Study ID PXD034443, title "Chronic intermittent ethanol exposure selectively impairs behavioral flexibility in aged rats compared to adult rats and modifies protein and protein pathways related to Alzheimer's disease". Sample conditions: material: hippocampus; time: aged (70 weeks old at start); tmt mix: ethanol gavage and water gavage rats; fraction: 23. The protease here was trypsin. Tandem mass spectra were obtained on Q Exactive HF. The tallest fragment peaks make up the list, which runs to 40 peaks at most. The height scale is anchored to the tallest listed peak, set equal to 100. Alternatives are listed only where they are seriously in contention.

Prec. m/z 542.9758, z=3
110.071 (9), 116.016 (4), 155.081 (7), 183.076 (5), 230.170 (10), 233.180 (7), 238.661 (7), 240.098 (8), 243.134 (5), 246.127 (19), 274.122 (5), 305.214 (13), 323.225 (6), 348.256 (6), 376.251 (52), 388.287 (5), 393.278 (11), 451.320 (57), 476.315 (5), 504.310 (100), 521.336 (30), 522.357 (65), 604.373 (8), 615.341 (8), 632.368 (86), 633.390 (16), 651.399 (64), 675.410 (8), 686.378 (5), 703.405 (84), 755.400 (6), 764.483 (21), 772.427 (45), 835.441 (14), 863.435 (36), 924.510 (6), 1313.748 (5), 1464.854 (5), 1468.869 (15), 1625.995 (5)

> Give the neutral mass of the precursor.
M = (m/z − 1.00728) × 3 = 1625.906 Da.

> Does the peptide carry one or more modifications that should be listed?
Yep: a TMTpro tag on the N-terminus, carbamidomethylation on C5 and a TMTpro tag on K9.

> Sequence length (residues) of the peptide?
9 residues in total.

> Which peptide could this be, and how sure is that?
* (+304.21)-AQQAC(+57.02)IEAK(+304.21): 99%

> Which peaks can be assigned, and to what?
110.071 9 unknown
116.016 4 unknown
155.081 7 unknown
183.076 5 unknown
230.170 10 unknown
233.180 7 unknown
238.661 7 unknown
240.098 8 unknown
243.134 5 IE internal
246.127 19 C(+57.02)I-CO internal
274.122 5 C(+57.02)I internal
305.214 13 tag ion
323.225 6 unknown
348.256 6 a1
376.251 52 b1
388.287 5 unknown
393.278 11 unknown
451.320 57 y1
476.315 5 a2
504.310 100 b2
521.336 30 unknown
522.357 65 y2
604.373 8 a3
615.341 8 b3-NH3
632.368 86 b3
633.390 16 y3-H2O
651.399 64 y3
675.410 8 a4
686.378 5 b4-NH3
703.405 84 b4
755.400 6 unknown
764.483 21 y4
772.427 45 unknown
835.441 14 a5
863.435 36 b5
924.510 6 y5
1313.748 5 unknown
1464.854 5 unknown
1468.869 15 unknown
1625.995 5 unknown